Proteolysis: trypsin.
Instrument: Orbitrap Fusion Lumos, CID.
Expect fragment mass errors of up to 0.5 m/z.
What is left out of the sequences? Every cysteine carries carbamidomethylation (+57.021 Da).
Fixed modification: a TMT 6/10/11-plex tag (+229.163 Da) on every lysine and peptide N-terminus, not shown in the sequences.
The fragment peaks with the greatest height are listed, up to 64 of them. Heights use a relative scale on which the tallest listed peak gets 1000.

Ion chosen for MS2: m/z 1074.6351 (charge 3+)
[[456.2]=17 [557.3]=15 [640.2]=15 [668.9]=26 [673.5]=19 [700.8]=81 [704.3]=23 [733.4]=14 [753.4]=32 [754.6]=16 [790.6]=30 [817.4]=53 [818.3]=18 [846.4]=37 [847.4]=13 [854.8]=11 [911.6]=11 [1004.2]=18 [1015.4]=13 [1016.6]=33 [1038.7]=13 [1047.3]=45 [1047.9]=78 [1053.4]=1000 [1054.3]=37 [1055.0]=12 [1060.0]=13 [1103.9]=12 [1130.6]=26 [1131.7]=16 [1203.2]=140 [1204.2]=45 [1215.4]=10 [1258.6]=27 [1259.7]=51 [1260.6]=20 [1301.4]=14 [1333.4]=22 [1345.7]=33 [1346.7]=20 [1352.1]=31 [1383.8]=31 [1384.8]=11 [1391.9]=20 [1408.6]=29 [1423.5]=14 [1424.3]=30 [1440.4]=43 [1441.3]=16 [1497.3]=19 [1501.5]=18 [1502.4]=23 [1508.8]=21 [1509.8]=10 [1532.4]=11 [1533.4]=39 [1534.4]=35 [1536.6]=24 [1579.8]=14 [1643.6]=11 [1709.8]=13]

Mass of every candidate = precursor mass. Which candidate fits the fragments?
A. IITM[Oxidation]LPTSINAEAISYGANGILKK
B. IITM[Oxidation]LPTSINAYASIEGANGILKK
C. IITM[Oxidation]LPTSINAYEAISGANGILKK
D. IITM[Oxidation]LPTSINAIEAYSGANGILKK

Candidate D.

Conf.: 99%
Peak labels: 456.2 b2, 700.8 b11++, 704.3 b4, 790.6 y11++, 817.4 b5, 818.3 b5 13C, 1016.6 y5, 1130.6 y6, 1131.7 y6 13C, 1203.2 y19++, 1258.6 y8, 1259.7 y20++, 1333.4 y21++, 1345.7 y9, 1346.7 y9 13C, 1383.8 y22++, 1440.4 y23++, 1508.8 y10, 1509.8 y10 13C